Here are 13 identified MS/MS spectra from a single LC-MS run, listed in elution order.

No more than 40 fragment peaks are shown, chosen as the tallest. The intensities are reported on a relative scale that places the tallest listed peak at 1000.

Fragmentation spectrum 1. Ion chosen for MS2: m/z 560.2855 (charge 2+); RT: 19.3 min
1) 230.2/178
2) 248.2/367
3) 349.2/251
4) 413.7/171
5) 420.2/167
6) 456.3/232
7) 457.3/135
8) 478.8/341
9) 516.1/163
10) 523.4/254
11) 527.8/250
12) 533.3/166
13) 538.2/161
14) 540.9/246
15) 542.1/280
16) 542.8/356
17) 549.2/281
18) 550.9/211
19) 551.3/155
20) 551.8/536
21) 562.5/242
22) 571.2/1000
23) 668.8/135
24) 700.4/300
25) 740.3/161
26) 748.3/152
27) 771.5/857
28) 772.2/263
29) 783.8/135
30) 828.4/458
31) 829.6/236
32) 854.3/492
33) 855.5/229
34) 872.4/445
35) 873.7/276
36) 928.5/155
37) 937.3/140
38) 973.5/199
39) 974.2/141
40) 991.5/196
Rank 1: GREIDEATTK
ID confidence: 99%
Share of listed intensity explained: 44%
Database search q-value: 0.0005
Labelled peaks: 230.2 = y2-18, 248.2 = y2, 349.2 = y3, 420.2 = y4, 456.3 = b4, 549.2 = y5, 551.3 = parent-18^2, 571.2 = b5, 700.4 = b6, 771.5 = b7, 854.3 = b8-18, 872.4 = b8, 973.5 = b9

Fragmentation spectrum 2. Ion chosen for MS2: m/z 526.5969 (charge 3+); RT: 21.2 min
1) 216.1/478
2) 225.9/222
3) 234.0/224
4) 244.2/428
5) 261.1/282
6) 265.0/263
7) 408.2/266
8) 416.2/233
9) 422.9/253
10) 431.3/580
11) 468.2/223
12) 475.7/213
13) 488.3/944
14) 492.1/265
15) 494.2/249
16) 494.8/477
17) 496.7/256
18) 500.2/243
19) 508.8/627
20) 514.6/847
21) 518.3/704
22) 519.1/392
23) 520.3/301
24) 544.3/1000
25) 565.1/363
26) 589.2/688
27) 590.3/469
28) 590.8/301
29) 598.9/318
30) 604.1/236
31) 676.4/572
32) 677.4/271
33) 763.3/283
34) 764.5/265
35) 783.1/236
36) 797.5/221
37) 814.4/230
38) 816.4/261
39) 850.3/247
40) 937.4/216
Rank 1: SKEQAPSSSSASGLNK
ID confidence: 99%
Share of listed intensity explained: 38%
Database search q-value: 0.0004
Labelled peaks: 216.1 = b2, 261.1 = y2, 408.2 = b8^2, 431.3 = y4, 500.2 = y5-18, 518.3 = y5, 544.3 = b5, 589.2 = y6, 676.4 = y7, 677.4 = y7 iso1, 763.3 = y8, 850.3 = y9, 937.4 = y10

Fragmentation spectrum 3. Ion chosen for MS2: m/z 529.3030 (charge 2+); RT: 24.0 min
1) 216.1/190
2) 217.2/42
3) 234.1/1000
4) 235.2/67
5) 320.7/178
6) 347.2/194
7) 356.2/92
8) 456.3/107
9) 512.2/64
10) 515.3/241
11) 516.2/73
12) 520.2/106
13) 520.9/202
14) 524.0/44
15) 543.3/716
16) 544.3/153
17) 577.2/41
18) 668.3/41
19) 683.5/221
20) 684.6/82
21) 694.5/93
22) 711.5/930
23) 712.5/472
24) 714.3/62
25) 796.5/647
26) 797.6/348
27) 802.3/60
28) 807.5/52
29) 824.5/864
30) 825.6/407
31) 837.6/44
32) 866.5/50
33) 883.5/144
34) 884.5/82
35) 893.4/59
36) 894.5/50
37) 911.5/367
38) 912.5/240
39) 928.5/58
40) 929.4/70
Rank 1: RVTGEPALSK
ID confidence: 99%
Share of listed intensity explained: 77%
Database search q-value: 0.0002
Labelled peaks: 216.1 = y2-18, 234.1 = y2, 320.7 = b6^2, 347.2 = y3, 356.2 = b7^2, 456.3 = b9^2, 515.3 = y5, 516.2 = y5 iso1, 520.2 = parent-18^2, 543.3 = b5, 544.3 = b5 iso1, 683.5 = y7-18 or a7, 711.5 = b7, 712.5 = b7 iso1, 802.3 = y8, 807.5 = b8-17, 824.5 = b8, 825.6 = b8 iso1, 883.5 = y9-18 or a9, 893.4 = b9-18, 911.5 = b9, 912.5 = b9 iso1

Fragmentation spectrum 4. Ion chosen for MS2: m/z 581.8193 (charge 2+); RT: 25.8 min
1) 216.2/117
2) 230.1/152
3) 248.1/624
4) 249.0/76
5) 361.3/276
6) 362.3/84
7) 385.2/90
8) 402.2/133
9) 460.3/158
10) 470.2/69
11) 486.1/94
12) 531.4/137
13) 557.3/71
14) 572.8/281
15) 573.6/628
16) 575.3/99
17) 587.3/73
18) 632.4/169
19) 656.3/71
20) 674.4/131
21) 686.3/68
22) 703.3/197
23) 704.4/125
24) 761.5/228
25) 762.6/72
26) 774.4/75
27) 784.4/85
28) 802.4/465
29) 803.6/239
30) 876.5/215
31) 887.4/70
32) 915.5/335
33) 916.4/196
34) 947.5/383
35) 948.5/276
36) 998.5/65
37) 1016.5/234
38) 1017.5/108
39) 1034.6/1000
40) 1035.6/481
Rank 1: KSADETAVLTK
ID confidence: 99%
Share of listed intensity explained: 81%
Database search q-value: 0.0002
Labelled peaks: 216.2 = b2, 230.1 = y2-18, 248.1 = y2, 361.3 = y3, 362.3 = y3 iso1, 385.2 = b4-17, 402.2 = b4, 460.3 = y4, 531.4 = y5, 572.8 = parent-18^2, 632.4 = y6, 686.3 = b7-17, 703.3 = b7, 761.5 = y7, 762.6 = y7 iso1, 774.4 = a8, 784.4 = b8-18, 802.4 = b8, 803.6 = b8 iso1, 876.5 = y8, 915.5 = b9, 916.4 = b9 iso1, 947.5 = y9, 948.5 = y9 iso1, 998.5 = b10-18, 1016.5 = b10, 1034.6 = y10, 1035.6 = y10 iso1

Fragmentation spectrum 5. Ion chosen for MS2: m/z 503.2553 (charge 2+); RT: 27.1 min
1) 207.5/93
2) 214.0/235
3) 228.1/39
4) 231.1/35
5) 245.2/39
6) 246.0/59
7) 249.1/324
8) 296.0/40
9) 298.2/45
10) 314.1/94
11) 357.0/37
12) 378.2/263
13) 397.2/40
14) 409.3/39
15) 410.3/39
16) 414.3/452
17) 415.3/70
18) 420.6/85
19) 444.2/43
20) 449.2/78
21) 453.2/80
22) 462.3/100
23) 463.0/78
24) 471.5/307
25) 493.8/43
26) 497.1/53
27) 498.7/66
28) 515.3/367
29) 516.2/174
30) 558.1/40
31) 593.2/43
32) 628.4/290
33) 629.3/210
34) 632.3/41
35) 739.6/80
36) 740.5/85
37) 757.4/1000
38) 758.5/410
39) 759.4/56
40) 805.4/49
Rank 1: TM[Oxidation]ELTPAAR
ID confidence: 99%
Share of listed intensity explained: 63%
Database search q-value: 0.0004
Source protein: SWI/SNF complex component SNF12 homolog (At5g14170, Q9FMT4)
Labelled peaks: 207.5 = y4^2, 228.1 = y2-18, 231.1 = b2-18, 246.0 = y2, 249.1 = b2, 378.2 = b3, 397.2 = y4-17, 414.3 = y4, 415.3 = y4 iso1, 453.2 = y8^2, 515.3 = y5, 628.4 = y6, 740.5 = y7-17, 757.4 = y7, 758.5 = y7 iso1

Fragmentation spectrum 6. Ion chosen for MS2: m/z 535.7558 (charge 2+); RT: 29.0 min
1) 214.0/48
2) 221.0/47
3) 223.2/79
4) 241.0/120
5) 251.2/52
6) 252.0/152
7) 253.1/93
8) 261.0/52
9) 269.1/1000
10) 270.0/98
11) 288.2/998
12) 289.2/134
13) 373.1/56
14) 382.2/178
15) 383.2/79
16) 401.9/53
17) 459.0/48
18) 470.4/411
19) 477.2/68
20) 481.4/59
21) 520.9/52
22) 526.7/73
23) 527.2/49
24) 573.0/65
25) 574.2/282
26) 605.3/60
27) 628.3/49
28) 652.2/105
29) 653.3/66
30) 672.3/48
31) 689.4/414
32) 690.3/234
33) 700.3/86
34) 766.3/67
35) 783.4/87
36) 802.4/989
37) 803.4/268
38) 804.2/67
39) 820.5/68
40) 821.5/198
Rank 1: MHIDNGDIR
ID confidence: 99%
Share of listed intensity explained: 73%
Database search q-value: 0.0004
Labelled peaks: 241.0 = a2, 251.2 = b2-18, 269.1 = b2, 288.2 = y2, 382.2 = b3, 401.9 = y7^2, 470.4 = y8^2, 574.2 = y5, 672.3 = y6-17, 689.4 = y6, 690.3 = y6 iso1, 766.3 = b7-17, 783.4 = b7, 802.4 = y7, 803.4 = y7 iso1

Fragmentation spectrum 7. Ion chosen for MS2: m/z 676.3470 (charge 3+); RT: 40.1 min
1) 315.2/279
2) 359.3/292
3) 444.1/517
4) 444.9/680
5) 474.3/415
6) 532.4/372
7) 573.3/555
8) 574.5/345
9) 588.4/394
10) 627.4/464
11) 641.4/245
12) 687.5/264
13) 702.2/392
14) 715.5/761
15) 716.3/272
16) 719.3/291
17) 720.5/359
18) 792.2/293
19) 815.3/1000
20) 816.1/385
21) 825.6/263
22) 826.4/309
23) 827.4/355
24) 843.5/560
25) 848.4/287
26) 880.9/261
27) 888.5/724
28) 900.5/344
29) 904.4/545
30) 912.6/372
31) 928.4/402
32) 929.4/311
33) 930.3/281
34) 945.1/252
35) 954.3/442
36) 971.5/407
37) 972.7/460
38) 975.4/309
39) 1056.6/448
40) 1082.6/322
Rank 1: RSAEEQNLQQQQLDALR
ID confidence: 99%
Share of listed intensity explained: 41%
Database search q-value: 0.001
Labelled peaks: 315.2 = b3, 359.3 = y3, 444.1 = b4, 474.3 = y4, 573.3 = b5, 715.5 = y6, 792.2 = y13^2, 815.3 = b7, 816.1 = b7 iso1, 843.5 = y7, 848.4 = y14-17^2 or y14-18^2, 928.4 = b8, 971.5 = y8, 1056.6 = b9

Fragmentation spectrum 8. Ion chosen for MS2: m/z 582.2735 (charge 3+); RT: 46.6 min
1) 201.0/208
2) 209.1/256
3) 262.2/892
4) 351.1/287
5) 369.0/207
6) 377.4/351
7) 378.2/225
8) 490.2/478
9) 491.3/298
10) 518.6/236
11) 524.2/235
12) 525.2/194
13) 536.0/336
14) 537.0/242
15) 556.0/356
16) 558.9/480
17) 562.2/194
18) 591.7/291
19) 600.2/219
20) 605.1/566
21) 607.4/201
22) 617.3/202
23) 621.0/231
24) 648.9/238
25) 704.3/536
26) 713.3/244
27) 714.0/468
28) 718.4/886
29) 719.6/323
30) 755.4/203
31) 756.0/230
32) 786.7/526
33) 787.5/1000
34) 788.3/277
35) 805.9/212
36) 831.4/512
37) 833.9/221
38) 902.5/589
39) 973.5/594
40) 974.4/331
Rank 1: ATM[Oxidation]EDAHAAILDLDDK
ID confidence: 99%
Share of listed intensity explained: 54%
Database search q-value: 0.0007
Labelled peaks: 262.2 = y2, 377.4 = y3, 490.2 = y4, 556.0 = y10^2, 558.9 = y15^3, 591.7 = y11^2, 605.1 = y5, 617.3 = b6-18, 648.9 = y12^2, 713.3 = y13^2, 718.4 = y6, 719.6 = y6 iso1, 786.7 = y14^2, 831.4 = y7, 902.5 = y8, 973.5 = y9, 974.4 = y9 iso1

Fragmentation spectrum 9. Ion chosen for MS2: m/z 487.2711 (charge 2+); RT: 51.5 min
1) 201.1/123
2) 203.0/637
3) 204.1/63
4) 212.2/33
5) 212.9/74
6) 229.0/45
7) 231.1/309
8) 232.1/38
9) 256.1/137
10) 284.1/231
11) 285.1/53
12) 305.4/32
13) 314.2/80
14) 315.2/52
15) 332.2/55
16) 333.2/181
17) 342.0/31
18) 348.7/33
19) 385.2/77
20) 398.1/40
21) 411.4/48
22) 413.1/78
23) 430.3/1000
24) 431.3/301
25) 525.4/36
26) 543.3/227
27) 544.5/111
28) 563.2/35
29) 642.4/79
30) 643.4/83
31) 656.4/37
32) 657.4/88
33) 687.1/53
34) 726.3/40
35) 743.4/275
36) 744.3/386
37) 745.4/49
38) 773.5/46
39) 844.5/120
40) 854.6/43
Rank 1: TETVLPWK
ID confidence: 99%
Share of listed intensity explained: 56%
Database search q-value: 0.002
Source protein: YqaJ viral recombinase domain-containing protein (At1g67660, A0A178WQM0)
Labelled peaks: 203.0 = a2, 231.1 = b2, 314.2 = b3-18, 332.2 = b3, 333.2 = y2, 430.3 = y3, 525.4 = y4-18, 543.3 = y4, 544.5 = y4 iso1, 642.4 = y5, 743.4 = y6, 854.6 = y7-18

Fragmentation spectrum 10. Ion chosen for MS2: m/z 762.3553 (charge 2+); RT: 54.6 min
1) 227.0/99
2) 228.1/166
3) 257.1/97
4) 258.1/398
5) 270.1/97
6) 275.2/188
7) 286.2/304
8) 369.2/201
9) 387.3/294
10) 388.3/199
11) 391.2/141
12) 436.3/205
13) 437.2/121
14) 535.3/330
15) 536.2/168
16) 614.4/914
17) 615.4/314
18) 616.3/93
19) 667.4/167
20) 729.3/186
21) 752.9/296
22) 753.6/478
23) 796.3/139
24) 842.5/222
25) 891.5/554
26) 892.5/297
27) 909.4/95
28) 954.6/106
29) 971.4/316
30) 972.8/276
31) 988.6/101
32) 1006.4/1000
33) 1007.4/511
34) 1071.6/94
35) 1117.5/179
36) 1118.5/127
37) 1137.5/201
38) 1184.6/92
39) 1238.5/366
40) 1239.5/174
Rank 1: VWTMPLEGSSSSDK
ID confidence: 99%
Share of listed intensity explained: 44%
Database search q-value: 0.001
Labelled peaks: 258.1 = a2, 286.2 = b2, 369.2 = b3-18, 387.3 = b3, 436.3 = y4, 667.4 = y7, 753.6 = parent-18^2, 796.3 = y8, 909.4 = y9, 1006.4 = y10, 1007.4 = y10 iso1, 1137.5 = y11, 1238.5 = y12, 1239.5 = y12 iso1

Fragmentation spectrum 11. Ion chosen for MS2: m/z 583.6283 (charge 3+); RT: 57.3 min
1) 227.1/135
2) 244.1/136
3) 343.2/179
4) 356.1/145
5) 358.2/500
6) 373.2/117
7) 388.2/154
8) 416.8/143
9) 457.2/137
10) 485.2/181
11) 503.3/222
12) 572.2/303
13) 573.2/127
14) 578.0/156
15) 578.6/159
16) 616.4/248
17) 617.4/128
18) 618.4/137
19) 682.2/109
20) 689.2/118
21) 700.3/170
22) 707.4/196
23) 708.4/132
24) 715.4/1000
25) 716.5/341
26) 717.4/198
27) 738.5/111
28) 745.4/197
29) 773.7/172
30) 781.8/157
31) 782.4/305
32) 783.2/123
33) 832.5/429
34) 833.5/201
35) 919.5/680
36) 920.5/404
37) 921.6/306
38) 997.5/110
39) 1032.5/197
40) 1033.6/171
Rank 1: WGEESQLSSEIDKLK
ID confidence: 99%
Share of listed intensity explained: 44%
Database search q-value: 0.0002
Labelled peaks: 244.1 = b2, 373.2 = b3 or y6^2, 388.2 = y3, 416.8 = y7^2 or y11^3, 503.3 = y4, 578.0 = parent-18^3, 616.4 = y5, 617.4 = y5 iso1, 689.2 = y12^2 or a6, 700.3 = b6-17, 745.4 = y6, 782.4 = y14^2, 832.5 = y7, 833.5 = y7 iso1, 919.5 = y8, 920.5 = y8 iso1, 1032.5 = y9

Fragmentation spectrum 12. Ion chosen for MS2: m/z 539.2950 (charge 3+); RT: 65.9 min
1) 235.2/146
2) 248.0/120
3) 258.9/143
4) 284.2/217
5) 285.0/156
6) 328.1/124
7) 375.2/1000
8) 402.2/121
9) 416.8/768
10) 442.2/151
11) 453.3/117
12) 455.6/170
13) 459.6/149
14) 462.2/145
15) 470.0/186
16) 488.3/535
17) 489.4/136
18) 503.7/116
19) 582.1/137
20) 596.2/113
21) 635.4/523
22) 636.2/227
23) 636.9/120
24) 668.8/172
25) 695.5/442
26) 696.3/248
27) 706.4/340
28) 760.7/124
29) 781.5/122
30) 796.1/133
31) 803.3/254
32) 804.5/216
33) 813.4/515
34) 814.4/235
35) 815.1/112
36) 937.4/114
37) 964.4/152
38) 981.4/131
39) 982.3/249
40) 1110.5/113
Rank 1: VGPETITDPAFLVTR
ID confidence: 90%
Share of listed intensity explained: 45%
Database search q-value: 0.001
Labelled peaks: 375.2 = y3, 402.2 = y7^2, 455.6 = b9^2, 459.6 = y8^2, 488.3 = y4, 489.4 = y4 iso1, 635.4 = y5, 636.2 = y5 iso1, 706.4 = y6, 813.4 = b8, 814.4 = b8 iso1, 981.4 = b10, 1110.5 = b11-18

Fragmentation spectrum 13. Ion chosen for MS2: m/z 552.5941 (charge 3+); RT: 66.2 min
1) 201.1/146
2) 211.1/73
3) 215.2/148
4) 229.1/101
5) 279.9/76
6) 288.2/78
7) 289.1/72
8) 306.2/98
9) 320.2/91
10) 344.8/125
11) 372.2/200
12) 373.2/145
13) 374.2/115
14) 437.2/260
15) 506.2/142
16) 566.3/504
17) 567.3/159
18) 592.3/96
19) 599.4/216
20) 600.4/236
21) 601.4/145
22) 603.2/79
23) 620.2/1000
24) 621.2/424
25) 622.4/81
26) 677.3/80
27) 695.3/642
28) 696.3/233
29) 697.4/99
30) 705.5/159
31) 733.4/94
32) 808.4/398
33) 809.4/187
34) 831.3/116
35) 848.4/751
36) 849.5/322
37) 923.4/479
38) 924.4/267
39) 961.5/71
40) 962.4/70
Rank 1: RYWNIDLEEMMR
ID confidence: 99%
Share of listed intensity explained: 75%
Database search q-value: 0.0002
Source protein: Small ribosomal subunit protein uS2c (rps2, P56797)
Labelled peaks: 288.2 = y2-18, 306.2 = y2, 320.2 = b2, 437.2 = y3, 506.2 = b3, 566.3 = y4, 567.3 = y4 iso1, 592.3 = a4, 603.2 = b4-17, 620.2 = b4, 621.2 = b4 iso1, 677.3 = y5-18, 695.3 = y5, 696.3 = y5 iso1, 733.4 = b5, 808.4 = y6, 809.4 = y6 iso1, 831.3 = b6-17, 848.4 = b6, 849.5 = b6 iso1, 923.4 = y7, 924.4 = y7 iso1, 961.5 = b7

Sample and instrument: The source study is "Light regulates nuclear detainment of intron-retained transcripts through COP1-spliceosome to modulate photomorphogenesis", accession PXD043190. Organism(s): Arabidopsis thaliana. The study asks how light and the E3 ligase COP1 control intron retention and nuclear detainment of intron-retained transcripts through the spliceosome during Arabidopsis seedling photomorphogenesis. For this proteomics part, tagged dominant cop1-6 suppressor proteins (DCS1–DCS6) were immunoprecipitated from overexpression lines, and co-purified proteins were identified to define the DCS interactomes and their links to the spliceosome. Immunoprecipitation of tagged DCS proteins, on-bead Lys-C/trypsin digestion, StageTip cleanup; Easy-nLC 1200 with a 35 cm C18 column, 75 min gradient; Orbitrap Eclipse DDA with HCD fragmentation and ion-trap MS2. The sample: genotype: DCS6 overexpression (YFP tag); treatment: immunoprecipitation bait DCS6 (YFP tag). The digestion used trypsin. Fragmentation mode: HCD. Fragment tolerance: 0.5 m/z.